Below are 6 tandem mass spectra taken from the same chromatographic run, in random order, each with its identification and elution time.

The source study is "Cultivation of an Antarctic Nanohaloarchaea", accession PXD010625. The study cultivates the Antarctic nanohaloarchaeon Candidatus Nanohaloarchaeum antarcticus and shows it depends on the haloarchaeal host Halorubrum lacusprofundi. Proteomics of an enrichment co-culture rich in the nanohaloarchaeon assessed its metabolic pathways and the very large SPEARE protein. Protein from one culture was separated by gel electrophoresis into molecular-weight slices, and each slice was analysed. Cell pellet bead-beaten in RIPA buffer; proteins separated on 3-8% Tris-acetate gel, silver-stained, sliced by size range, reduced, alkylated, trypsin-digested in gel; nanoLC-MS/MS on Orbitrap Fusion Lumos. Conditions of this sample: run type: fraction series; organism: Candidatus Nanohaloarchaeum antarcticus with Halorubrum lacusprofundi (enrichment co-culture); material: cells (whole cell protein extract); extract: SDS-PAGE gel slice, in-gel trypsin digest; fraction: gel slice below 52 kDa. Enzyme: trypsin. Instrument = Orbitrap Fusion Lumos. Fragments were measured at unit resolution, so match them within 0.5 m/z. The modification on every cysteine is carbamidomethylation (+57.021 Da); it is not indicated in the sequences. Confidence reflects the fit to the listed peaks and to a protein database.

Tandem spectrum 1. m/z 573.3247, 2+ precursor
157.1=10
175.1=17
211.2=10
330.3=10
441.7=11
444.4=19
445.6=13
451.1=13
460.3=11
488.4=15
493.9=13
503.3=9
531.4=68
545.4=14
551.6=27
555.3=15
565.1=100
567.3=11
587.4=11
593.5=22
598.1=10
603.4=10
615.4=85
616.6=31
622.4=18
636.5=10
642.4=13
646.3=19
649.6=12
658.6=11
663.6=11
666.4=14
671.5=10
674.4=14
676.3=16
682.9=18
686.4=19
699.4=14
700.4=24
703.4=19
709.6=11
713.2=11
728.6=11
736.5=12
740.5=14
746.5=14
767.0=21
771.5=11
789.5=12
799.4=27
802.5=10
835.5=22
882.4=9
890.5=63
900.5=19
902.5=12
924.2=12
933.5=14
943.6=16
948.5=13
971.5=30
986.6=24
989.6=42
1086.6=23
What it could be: {"RVPFDAITAR": "99%"}
Peak labels: [(175.1, "y1"), (460.3, "y4"), (531.4, "y5"), (646.3, "y6"), (890.5, "y8"), (989.6, "y9"), (615.4, "b5"), (686.4, "b6"), (799.4, "b7"), (900.5, "b8"), (971.5, "b9"), (157.1, "y1-H2O"), (882.4, "b8-H2O"), (771.5, "a7"), (943.6, "a9"), (616.6, "b5 iso1")]
RT: 29.0 min

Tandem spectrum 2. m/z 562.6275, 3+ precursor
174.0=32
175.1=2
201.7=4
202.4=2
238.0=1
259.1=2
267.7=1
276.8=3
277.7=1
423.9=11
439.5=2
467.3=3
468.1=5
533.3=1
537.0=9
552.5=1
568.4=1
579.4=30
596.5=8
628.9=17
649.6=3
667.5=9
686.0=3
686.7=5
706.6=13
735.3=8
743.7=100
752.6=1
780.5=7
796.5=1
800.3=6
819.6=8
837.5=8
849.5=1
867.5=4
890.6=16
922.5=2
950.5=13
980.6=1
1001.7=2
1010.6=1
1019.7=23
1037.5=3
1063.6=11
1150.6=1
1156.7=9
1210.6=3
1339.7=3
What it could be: {"SIDDVHEALGIIFEK": "99%"}
Peak labels: [(649.6, "y5"), (819.6, "y7"), (890.6, "y8"), (1019.7, "y9"), (1156.7, "y10"), (686.0, "y12++"), (743.7, "y13++"), (800.3, "y14++"), (667.5, "b6"), (796.5, "b7"), (867.5, "b8"), (980.6, "b9"), (1037.5, "b10"), (1150.6, "b11")]
RT: 38.5 min

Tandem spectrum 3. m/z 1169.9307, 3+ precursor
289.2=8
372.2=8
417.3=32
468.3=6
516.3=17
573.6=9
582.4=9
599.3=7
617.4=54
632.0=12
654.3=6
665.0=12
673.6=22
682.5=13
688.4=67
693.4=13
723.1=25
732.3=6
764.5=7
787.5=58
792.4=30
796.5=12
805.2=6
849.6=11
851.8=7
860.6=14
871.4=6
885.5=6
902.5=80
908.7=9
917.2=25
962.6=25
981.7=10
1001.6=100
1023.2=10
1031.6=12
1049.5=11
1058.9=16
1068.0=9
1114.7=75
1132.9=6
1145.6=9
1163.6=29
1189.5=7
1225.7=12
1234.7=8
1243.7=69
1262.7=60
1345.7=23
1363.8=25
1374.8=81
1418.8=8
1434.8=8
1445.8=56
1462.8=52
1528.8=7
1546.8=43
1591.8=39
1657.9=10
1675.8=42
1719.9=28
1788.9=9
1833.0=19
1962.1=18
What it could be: {"DAGQIAHVGLSNVTVEQLETAMEIVDVATVQNR": "99%"}
Peak labels: [(289.2, "y2"), (417.3, "y3"), (516.3, "y4"), (617.4, "y5"), (688.4, "y6"), (787.5, "y7"), (902.5, "y8"), (1001.6, "y9"), (1114.7, "y10"), (1243.7, "y11"), (1374.8, "y12"), (1445.8, "y13"), (1546.8, "y14"), (1675.8, "y15"), (1788.9, "y16"), (372.2, "b4"), (693.4, "b7"), (792.4, "b8"), (849.6, "b9"), (962.6, "b10"), (1049.5, "b11"), (1163.6, "b12"), (582.4, "b12++"), (1262.7, "b13"), (632.0, "b13++"), (1363.8, "b14"), (682.5, "b14++"), (1462.8, "b15"), (732.3, "b15++"), (1591.8, "b16"), (796.5, "b16++"), (1719.9, "b17"), (860.6, "b17++"), (1833.0, "b18"), (917.2, "b18++"), (1962.1, "b19"), (981.7, "b19++"), (1068.0, "b21++"), (599.3, "y5-H2O"), (885.5, "y8-NH3"), (1225.7, "y11-H2O"), (1528.8, "y14-H2O"), (1657.9, "y15-H2O"), (468.3, "b5-NH3"), (1031.6, "b11-H2O"), (1145.6, "b12-H2O"), (1345.7, "b14-H2O"), (673.6, "b14-H2O++"), (1023.2, "b20-H2O++"), (1058.9, "b21-H2O++"), (764.5, "a8"), (1234.7, "a13"), (1434.8, "a15")]
RT: 45.1 min

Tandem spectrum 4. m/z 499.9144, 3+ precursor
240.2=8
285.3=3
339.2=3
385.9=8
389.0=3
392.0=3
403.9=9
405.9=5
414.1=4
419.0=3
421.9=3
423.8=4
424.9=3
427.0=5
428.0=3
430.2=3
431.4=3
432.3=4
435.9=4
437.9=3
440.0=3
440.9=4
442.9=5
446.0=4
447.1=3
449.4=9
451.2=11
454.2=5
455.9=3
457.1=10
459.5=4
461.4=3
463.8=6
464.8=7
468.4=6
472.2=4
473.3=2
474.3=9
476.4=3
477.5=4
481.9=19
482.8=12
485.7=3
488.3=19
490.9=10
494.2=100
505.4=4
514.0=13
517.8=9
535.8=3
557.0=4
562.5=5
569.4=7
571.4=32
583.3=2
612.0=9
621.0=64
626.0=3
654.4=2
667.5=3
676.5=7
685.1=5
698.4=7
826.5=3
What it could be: {"EKVDEAQEHREK": "99%"}
Peak labels: [(432.3, "y3"), (569.4, "y4"), (698.4, "y5"), (826.5, "y6"), (449.4, "y7++"), (514.0, "y8++"), (571.4, "y9++"), (621.0, "y10++"), (472.2, "b4"), (451.2, "b11+++ or y11-H2O+++"), (612.0, "b10++ or y10-H2O++"), (494.2, "p-H2O+++")]
RT: 17.3 min

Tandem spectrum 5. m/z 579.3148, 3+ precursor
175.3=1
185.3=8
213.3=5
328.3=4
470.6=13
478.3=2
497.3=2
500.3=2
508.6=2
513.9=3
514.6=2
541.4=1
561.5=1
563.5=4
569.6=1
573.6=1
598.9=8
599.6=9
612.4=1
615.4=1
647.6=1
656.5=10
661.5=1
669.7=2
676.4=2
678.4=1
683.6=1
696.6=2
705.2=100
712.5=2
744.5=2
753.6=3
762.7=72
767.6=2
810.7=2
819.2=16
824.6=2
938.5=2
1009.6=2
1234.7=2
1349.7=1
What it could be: {"VLDPDAVAGLREVPER": "99%"}
Peak labels: [(513.9, "y9++"), (563.5, "y10++"), (598.9, "y11++"), (656.5, "y12++"), (705.2, "y13++"), (470.6, "y13+++"), (762.7, "y14++"), (819.2, "y15++"), (213.3, "b2"), (328.3, "b3"), (1009.6, "y9-NH3"), (753.6, "y14-H2O++"), (185.3, "a2")]
RT: 31.3 min

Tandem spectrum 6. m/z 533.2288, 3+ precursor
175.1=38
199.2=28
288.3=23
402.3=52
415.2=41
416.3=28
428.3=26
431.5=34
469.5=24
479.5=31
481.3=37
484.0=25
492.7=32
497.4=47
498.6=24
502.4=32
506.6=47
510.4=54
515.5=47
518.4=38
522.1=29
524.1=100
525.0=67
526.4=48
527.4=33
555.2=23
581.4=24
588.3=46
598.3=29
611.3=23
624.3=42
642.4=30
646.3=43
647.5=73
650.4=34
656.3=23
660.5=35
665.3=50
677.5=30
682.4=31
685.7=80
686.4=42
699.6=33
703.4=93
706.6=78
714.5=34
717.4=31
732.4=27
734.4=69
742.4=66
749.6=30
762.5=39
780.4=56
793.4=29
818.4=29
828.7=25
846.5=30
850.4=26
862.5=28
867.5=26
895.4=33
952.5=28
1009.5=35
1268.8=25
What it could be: {"ERYTDDDGDDQIR": "99%"}
Peak labels: [(175.1, "y1"), (288.3, "y2"), (416.3, "y3"), (646.3, "y5"), (703.4, "y6"), (818.4, "y7"), (665.3, "b5"), (780.4, "b6"), (895.4, "b7"), (952.5, "b8")]
RT: 22.3 min